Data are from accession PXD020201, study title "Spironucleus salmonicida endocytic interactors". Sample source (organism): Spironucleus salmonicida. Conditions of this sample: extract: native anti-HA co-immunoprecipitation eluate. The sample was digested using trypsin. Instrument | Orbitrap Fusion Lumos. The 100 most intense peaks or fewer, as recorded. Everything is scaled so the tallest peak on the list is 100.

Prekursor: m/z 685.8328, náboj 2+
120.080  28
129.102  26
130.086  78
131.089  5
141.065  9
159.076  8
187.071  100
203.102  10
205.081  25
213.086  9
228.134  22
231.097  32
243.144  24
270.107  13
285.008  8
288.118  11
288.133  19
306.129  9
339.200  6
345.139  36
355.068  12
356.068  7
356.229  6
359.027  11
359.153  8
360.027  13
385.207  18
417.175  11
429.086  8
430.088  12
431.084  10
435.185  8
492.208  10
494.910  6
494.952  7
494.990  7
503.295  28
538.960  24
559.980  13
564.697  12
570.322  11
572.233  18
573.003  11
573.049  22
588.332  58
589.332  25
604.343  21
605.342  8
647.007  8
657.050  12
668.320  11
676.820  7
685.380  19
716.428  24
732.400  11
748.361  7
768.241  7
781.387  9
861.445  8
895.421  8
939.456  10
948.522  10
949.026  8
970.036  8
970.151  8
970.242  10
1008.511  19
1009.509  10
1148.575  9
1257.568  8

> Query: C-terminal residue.
Glycine, G.

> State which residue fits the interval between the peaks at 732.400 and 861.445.
Observed difference: 129.045. Matching residue: glutamate (E). Residue mass: 129.043.

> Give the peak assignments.
187.071 (y2-H2O) | 345.139 (y4-H2O) | 120.080 (imm F) | 503.295 (b4) | 205.081 (y2) | 228.134 (b2) | 604.343 (b5) | 1008.511 (b8) | 288.118 (y3-H2O) | 732.400 (b6) | 492.208 (y5-H2O) | 1009.509 (b8 iso1) | 306.129 (y3) | 1148.575 (b10-H2O) | 359.153 (internal TQE) | 435.185 (internal EFGT) | 1257.568 (y11) | 605.342 (b5 iso1) | 861.445 (b7) | 676.820 (p-H2O^2+) | 356.229 (b3) | 339.200 (b3-NH3)

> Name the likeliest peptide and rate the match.
INKFTQEFGTEG, very high

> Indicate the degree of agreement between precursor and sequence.
By calculation the m/z is 685.8330, which means an error of -0.3 ppm.

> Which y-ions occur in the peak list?
y2, y3 and y11.

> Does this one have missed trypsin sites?
1 left uncut: after K3.